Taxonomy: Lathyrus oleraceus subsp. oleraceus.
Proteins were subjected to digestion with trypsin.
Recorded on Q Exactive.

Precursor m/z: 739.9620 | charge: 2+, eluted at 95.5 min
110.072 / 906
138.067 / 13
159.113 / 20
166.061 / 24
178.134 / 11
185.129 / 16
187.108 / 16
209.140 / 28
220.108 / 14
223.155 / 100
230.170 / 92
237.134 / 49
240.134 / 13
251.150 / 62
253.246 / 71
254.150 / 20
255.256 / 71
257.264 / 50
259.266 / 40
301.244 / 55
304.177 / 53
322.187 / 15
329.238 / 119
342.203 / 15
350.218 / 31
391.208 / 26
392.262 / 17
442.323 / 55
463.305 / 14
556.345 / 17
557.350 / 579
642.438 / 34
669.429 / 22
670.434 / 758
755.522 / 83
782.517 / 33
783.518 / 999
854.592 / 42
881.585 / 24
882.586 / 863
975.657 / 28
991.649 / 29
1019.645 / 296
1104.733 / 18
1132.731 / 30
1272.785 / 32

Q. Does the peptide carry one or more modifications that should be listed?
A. Yes, report a TMT 6/10/11-plex tag on the N-terminus.

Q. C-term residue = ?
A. A, alanine.

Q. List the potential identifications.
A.
- (tmt)-VIDLIVHIASVA | 99%

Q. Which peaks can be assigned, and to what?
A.
m/z 110.072: H immonium
m/z 159.113: int(SV-CO)
m/z 185.129: int(IA)
m/z 187.108: int(SV)
m/z 209.140: int(VH-CO)
m/z 223.155: int(HI-CO)
m/z 230.170: cleaved tag
m/z 237.134: int(VH)
m/z 251.150: int(HI)
m/z 301.244: a1
m/z 322.187: int(HIA)
m/z 329.238: b1
m/z 342.203: int(IDL)
m/z 350.218: int(IVH)
m/z 442.323: b2
m/z 463.305: int(LIVH)
m/z 557.350: b3
m/z 642.438: a4
m/z 670.434: b4
m/z 755.522: a5
m/z 783.518: b5
m/z 854.592: a6
m/z 882.586: b6
m/z 991.649: a7
m/z 1019.645: b7
m/z 1104.733: a8
m/z 1132.731: b8
m/z 1272.785: b10-H2O

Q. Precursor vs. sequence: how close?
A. The m/z calculates to 739.9608, so the error is +1.6 ppm.